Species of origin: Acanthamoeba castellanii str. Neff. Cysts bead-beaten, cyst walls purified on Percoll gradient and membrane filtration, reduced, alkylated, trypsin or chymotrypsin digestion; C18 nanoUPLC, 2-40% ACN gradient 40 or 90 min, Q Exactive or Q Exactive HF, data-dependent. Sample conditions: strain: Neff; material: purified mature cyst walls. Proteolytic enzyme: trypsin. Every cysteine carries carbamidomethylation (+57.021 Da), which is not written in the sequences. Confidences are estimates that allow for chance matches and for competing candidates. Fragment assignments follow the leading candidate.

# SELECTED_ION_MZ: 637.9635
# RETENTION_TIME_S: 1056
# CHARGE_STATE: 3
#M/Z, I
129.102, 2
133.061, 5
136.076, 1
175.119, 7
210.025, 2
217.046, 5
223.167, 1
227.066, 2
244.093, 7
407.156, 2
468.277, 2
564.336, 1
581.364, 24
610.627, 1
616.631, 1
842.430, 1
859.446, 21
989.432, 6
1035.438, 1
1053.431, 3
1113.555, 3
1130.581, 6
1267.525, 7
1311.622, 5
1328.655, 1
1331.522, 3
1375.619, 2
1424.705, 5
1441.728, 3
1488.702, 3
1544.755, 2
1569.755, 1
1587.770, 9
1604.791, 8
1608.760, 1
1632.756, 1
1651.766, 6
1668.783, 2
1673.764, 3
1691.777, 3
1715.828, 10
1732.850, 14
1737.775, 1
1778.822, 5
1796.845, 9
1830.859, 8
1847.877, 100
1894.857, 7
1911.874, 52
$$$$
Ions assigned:
1911.874: precursor+
581.364: y4+
859.446: y6+
1732.850: y13-CH4SO+
1796.845: y13+
1604.791: y12-CH4SO+
244.093: b2+
175.119: y1+
1267.525: b10-CH4SO+
1130.581: y8+
989.432: b8-CH4SO+
1651.766: y12-NH3+
1778.822: y13-H2O+
1488.702: y11-NH3+
1053.431: b8+
1441.728: y11-CH4SO+
1331.522: b10+
1673.764: b13-CH4SO+
1113.555: y8-NH3+
1375.619: y10-NH3+
407.156: b3+
227.066: b2-NH3+
468.277: y3+
1668.783: y12+
616.631: precursor-CH4SO+++
1737.775: b13+
136.076: immonium Y
842.430: y6-NH3+
564.336: y4-NH3+
Best match: DQYLM[+15.9949]DRDYDLHRR
P(correct): 0.99
Intensity explained: 54%
Organism: Acanthamoeba castellanii
Precursor neutral mass: 1910.869 Da
Stretches of unproven order: L4-D6, R7-D8, Y9-D10, H12-R13